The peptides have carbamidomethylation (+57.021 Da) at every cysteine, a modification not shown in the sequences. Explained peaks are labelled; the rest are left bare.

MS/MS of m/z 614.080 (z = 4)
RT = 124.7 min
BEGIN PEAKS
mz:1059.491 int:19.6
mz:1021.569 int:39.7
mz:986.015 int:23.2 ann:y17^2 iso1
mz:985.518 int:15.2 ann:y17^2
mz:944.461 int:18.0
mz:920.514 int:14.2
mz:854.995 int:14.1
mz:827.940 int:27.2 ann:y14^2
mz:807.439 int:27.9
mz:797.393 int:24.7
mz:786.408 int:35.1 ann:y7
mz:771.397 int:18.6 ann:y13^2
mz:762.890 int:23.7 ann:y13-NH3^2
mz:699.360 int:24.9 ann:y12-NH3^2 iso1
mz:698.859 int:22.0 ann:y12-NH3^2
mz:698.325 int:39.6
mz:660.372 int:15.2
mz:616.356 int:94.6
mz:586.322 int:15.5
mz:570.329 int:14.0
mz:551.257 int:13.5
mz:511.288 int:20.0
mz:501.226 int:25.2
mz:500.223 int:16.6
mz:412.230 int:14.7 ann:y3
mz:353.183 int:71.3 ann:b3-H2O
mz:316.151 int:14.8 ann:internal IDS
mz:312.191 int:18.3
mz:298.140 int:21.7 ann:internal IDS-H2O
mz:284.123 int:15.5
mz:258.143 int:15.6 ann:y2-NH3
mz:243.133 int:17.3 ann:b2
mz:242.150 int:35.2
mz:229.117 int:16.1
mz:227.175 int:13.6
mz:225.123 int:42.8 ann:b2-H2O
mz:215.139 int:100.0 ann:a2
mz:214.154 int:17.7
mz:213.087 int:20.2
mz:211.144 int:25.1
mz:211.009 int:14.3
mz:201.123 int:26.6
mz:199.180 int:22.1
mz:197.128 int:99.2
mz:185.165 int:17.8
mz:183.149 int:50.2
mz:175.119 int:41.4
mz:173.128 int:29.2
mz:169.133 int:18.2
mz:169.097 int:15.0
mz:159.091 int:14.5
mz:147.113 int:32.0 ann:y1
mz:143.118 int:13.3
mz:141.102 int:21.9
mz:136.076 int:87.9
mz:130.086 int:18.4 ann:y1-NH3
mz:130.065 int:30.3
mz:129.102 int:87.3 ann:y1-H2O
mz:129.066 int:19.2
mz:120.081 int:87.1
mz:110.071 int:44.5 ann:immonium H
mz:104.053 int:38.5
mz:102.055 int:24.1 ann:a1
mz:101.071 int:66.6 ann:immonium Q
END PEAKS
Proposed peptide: ELQIDSLLQQEKELSSSLHQK
Confidence: strong
Molecular formula: C105H177N29O38
Calculated monoisotopic mass: 2452.2809 Da
Bonds covered: 7 of 20
Species: Homo sapiens
Precursor neutral mass: 2452.291 Da

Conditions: Organism(s): Homo sapiens. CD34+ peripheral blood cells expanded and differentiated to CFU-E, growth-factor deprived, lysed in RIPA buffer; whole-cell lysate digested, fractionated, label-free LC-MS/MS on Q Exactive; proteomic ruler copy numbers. Conditions of this sample: strain: primary erythroid progenitor (CFU-E) cells; material: whole cell lysate; clinical group: healthy donor; treatment: unstimulated, growth factor deprived; method: label-free LC-MS/MS, Q Exactive. Digestion was done with trypsin. Fragmentation used: HCD.